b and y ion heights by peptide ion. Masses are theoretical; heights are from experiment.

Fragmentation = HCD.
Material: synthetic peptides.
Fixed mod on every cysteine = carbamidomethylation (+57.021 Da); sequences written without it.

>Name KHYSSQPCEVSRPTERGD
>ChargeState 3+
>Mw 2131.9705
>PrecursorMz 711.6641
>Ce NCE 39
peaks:
134.045 = 1 = y1+; 266.161 = 11 = b2+; 347.167 = 9 = y3+; 429.224 = 4 = b3+; 476.210 = 3 = y4+;
508.760 = 8 = y9++; 653.296 = 2 = y11++; 674.310 = 21 = y6+; 701.823 = 31 = y12++; 731.347 = 2 = b6+;
765.852 = 5 = y13++; 809.368 = 15 = y14++; 852.884 = 75 = y15++; 934.416 = 100 = y16++; 1000.474 = 2 = b17++;
1002.945 = 7 = y17++; 1402.638 = 1 = y12+

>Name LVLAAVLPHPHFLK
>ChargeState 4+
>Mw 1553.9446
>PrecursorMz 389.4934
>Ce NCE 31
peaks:
147.113 = 16 = y1+; 213.160 = 37 = b2+; 260.197 = 8 = y2+; 321.192 = 5 = y5++; 326.244 = 9 = b3+;
389.722 = 29 = y6++; 397.281 = 10 = b4+; 407.265 = 18 = y3+; 438.248 = 38 = y7++; 468.318 = 13 = b5+;
494.790 = 10 = y8++; 544.324 = 14 = y4+; 567.386 = 3 = b6+; 579.843 = 4 = y10++; 615.361 = 5 = y11++;
641.377 = 100 = y5+; 778.436 = 7 = y6+; 875.489 = 40 = y7+; 988.573 = 7 = y8+

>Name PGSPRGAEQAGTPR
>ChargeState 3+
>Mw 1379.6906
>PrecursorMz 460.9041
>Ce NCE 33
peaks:
155.081 = 9 = b2+; 175.119 = 2 = y1+; 242.114 = 3 = b3+; 272.172 = 5 = y2+; 312.167 = 1 = b7++;
373.219 = 1 = y3+; 376.688 = 4 = b8++; 430.241 = 15 = y4+; 440.717 = 7 = b9++; 501.278 = 16 = y5+;
570.299 = 14 = y11++; 613.815 = 22 = y12++; 623.326 = 2 = b7+; 629.337 = 5 = y6+; 642.326 = 100 = y13++;
752.369 = 6 = b8+; 880.427 = 2 = b9+; 886.438 = 2 = y9+

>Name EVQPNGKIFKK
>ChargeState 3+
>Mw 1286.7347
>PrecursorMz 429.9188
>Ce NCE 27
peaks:
147.113 = 7 = y1+; 229.118 = 2 = b2+; 275.208 = 2 = y2+; 360.742 = 1 = y6++; 417.763 = 4 = y7++;
422.276 = 3 = y3+; 466.290 = 100 = y8++; 530.319 = 4 = y9++; 535.360 = 3 = y4+; 720.477 = 4 = y6+;
834.520 = 4 = y7+

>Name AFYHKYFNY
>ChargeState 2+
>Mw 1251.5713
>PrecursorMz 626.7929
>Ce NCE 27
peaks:
182.081 = 36 = y1+; 219.113 = 55 = b2+; 296.124 = 35 = y2+; 382.176 = 8 = b3+; 405.700 = 2 = b6++;
436.208 = 43 = y6++; 443.193 = 7 = y3+; 479.235 = 13 = b7++; 517.740 = 100 = y7++; 519.235 = 25 = b4+;
536.256 = 37 = b8++; 591.274 = 38 = y8++; 606.256 = 6 = y4+; 647.330 = 25 = b5+; 734.351 = 48 = y5+;
810.393 = 36 = b6+; 871.410 = 73 = y6+; 957.462 = 43 = b7+; 1034.473 = 47 = y7+; 1071.505 = 11 = b8+;
1181.542 = 1 = y8+

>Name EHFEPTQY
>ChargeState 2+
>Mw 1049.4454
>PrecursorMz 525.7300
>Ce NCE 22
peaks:
182.081 = 90 = y1+; 267.109 = 9 = b2+; 310.140 = 23 = y2+; 320.640 = 3 = b5++; 371.164 = 15 = b6++;
411.187 = 2 = y3+; 414.177 = 9 = b3+; 435.193 = 19 = b7++; 543.220 = 63 = b4+; 640.273 = 6 = b5+;
741.320 = 50 = b6+; 869.379 = 100 = b7+

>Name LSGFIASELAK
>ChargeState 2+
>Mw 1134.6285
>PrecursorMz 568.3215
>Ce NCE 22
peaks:
147.113 = 6 = y1+; 201.123 = 72 = b2+; 218.150 = 7 = y2+; 258.145 = 12 = b3+; 331.234 = 3 = y3+;
366.219 = 3 = y7++; 405.213 = 49 = b4+; 439.753 = 3 = y8++; 460.277 = 5 = y4+; 468.263 = 6 = y9++;
511.779 = 10 = y10++; 518.297 = 27 = b5+; 547.309 = 28 = y5+; 589.334 = 8 = b6+; 618.346 = 100 = y6+;
731.430 = 85 = y7+; 805.409 = 2 = b8+; 878.498 = 15 = y8+; 918.493 = 2 = b9+; 935.520 = 97 = y9+;
989.530 = 2 = b10+; 1022.552 = 46 = y10+

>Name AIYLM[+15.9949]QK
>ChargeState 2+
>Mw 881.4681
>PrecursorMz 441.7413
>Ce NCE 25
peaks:
185.128 = 23 = b2+; 275.171 = 3 = y2+; 348.192 = 3 = b3+; 349.681 = 20 = y5++; 406.223 = 4 = y6++;
422.207 = 12 = y3+; 535.291 = 18 = y4+; 698.354 = 100 = y5+; 811.438 = 2 = y6+

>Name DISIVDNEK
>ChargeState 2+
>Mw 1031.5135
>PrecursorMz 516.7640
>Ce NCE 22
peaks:
229.118 = 37 = b2+; 316.150 = 11 = b3+; 390.198 = 2 = y3+; 402.709 = 7 = y7++; 429.234 = 3 = b4+;
505.225 = 10 = y4+; 528.303 = 2 = b5+; 604.294 = 33 = y5+; 717.378 = 15 = y6+; 804.410 = 100 = y7+

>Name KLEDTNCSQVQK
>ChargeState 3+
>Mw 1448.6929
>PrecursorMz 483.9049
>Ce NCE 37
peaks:
147.113 = 100 = y1+; 242.186 = 33 = b2+; 275.171 = 71 = y2+; 351.177 = 6 = b6++; 371.229 = 54 = b3+;
374.240 = 77 = y3+; 375.184 = 4 = y6++; 431.192 = 8 = b7++; 486.256 = 79 = b4+; 502.298 = 38 = y4+;
587.304 = 50 = b5+; 589.330 = 90 = y5+; 701.346 = 33 = b6+; 749.361 = 38 = y6+; 861.377 = 6 = b7+;
863.404 = 4 = y7+; 948.409 = 6 = b8+; 1076.468 = 6 = b9+